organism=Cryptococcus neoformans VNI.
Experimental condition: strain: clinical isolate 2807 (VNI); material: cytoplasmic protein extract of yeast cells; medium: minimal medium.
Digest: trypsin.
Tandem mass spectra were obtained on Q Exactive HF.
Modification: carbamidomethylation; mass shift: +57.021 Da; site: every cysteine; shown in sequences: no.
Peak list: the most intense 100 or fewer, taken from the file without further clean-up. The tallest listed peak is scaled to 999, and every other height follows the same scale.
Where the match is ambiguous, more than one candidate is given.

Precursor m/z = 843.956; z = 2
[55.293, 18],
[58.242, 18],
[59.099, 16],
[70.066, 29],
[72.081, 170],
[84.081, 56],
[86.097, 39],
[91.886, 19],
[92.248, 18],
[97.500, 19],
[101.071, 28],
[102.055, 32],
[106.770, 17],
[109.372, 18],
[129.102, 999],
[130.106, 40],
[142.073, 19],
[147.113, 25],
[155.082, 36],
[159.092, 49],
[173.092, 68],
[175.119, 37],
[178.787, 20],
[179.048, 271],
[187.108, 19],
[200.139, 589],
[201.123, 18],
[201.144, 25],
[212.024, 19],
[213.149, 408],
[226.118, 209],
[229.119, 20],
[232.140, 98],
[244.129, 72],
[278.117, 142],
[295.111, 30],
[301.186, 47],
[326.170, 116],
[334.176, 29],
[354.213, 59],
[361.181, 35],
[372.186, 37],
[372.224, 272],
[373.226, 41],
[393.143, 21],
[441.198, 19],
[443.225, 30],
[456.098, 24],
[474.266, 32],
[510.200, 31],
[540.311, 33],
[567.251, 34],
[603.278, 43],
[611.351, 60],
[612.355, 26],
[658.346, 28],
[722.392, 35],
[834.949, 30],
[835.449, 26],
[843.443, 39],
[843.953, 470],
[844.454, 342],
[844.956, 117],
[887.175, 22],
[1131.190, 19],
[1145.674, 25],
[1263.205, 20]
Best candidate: ATAKPAASEVSSILEGR, almost certain
PTMs: none
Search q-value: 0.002
Protein match: ATP synthase subunit alpha (CNAG_05750, J9VP88)
Species: Cryptococcus neoformans
Peptide ends: one end was not made by the enzyme
Residues whose order the peaks leave open: A1-T2, P5-A6, S8-I13
Marked peaks: imm. P (70.066); imm. V (72.081); imm. K-NH3 (84.081); imm. L/I (86.097); imm. E (102.055); b2-H2O+ (155.082); b2+ (173.092); y1+ (175.119); b3-H2O+ (226.118); y2+ (232.140); b3+ (244.129); TAK internal (301.186); b4-H2O+ (354.213); y3+ (361.181); b4+ (372.224); b4+ iso1 (373.226); y4+ (474.266); b6+ (540.311); b7+ (611.351); b7+ iso1 (612.355); y13++ (658.346); y14++ (722.392); precursor-H2O++ (834.949); precursor-H2O++ iso1 (835.449); precursor++ (843.953); precursor++ iso1 (844.454); precursor++ iso2 (844.956)